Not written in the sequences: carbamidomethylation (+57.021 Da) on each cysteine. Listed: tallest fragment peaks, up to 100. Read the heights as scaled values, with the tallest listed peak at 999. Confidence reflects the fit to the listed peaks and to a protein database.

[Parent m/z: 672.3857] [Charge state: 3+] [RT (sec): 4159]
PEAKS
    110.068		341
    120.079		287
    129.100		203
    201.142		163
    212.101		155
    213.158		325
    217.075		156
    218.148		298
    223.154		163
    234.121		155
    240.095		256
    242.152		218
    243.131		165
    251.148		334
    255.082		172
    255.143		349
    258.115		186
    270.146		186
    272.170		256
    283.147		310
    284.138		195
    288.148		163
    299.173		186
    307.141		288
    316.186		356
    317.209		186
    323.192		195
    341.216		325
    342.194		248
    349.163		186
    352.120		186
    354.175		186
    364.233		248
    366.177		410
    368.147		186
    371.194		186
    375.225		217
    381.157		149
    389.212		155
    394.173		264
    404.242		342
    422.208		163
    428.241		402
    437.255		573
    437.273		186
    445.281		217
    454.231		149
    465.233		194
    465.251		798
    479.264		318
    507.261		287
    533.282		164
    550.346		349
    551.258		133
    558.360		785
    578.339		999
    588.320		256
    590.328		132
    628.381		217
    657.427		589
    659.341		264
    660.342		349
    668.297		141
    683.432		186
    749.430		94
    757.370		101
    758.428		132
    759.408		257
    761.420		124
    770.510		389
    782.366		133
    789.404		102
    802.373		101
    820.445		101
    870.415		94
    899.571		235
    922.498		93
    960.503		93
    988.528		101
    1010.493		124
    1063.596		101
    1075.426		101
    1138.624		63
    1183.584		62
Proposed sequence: VDLHLPGQQQELVIQVAK
Probability: 99%
Modifications: none; Chemical formula: C90H151N25O27; Mass error: +7.0 ppm; Share of listed intensity explained: 31%; Bonds covered: 9 of 17; Neutral mass: 2014.135 Da; Residues the ladder does not order: V1-H4, P6-Q9, Q15-V16, A17-K18
Peak annotations:
218.148	y2+
445.281	y4+
558.360	y5+
657.427	y6+
770.510	y7+
899.571	y8+
465.251	b4+
578.339	b5+
988.528	b9+
1138.624	y10-NH3+
437.255	a4+
299.173	QVA internal
366.177	DLH internal
371.194	QEL internal
479.264	DLHL internal

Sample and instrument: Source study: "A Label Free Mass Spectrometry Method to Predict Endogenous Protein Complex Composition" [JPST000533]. Organism: Arabidopsis thaliana. Protein correlation profiling of native soluble leaf extracts from Arabidopsis to predict the composition of endogenous protein complexes. RuBisCO-depleted cytosol-enriched extracts from two biological replicates were separated by size exclusion and ion exchange chromatography, and each fraction was analysed by label-free LC-MS/MS; elution profiles were clustered to predict complexes. The protease here was trypsin.